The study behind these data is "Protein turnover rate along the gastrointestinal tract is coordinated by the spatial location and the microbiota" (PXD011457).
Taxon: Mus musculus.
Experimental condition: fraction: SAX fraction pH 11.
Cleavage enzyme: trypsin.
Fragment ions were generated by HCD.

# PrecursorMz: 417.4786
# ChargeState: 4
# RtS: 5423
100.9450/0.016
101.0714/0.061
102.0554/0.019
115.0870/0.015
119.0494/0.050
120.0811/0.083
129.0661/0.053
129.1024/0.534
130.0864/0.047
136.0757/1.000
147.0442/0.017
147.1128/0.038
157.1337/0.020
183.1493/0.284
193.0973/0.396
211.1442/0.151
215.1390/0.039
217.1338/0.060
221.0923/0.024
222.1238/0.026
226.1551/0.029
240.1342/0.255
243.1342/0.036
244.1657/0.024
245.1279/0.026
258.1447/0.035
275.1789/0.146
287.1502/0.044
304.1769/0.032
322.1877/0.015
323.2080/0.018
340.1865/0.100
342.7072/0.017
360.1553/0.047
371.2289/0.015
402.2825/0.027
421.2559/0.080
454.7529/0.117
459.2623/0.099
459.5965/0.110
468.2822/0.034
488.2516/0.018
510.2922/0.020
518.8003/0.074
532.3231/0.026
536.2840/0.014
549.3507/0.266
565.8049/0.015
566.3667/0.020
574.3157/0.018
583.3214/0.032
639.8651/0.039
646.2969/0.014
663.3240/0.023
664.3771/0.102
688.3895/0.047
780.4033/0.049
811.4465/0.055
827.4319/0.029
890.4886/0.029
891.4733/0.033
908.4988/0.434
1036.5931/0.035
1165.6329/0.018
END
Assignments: imm(Y) at 136.0757 | y1-H2O at 129.1024 | y7 at 908.4988 | int(GY-CO) at 193.0973 | int(PL-CO) at 183.1493 | y4 at 549.3507 | int(EK-H2O) at 240.1342 | int(PL) at 211.1442 | y4^2 at 275.1789 | y7^2 at 454.7529 | y11^3+i at 459.5965 | y5 at 664.3771 | int(PLE) at 340.1865 | y11^3 at 459.2623 | imm(F) at 120.0811 | y8^2 at 518.8003 | a2 at 101.0714 | int(PF-CO) at 217.1338 | y6 at 811.4465 | b2 at 129.0661 | int(PFD) at 360.1553 | y1-NH3 at 130.0864 | y11^2 at 688.3895 | int(LE-CO) at 215.1390 | y10^2 at 639.8651 | y1 at 147.1128 | int(LE) at 243.1342 | int(EK) at 258.1447 | y8 at 1036.5931 | int(PLEK) at 468.2822 | y7-NH3 at 891.4733 | int(FR) at 304.1769 | y9^2 at 583.3214 | int(KP) at 226.1551 | y7-H2O at 890.4886 | y3 at 402.2825 | y4-NH3 at 532.3231 | int(PF) at 245.1279 | int(GY) at 221.0923 | int(PFDFR) at 663.3240 | y8-NH3^2 at 510.2922 | imm(E) at 102.0554 | int(KPFD) at 488.2516 | y9-H2O^2 at 574.3157 | y9 at 1165.6329 | int(LEK) at 371.2289
Sequence: AGYPLEKPFDFRVK [secure]
Modified residues: none
Molecular formula: C80H119N19O20
Calculated monoisotopic mass: 1665.8879 Da
Error: -1.5 ppm
Cleavages seen: 11 of 13
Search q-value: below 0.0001
Organism: Mus musculus
Stretches of unproven order: A1-G2, R12-V13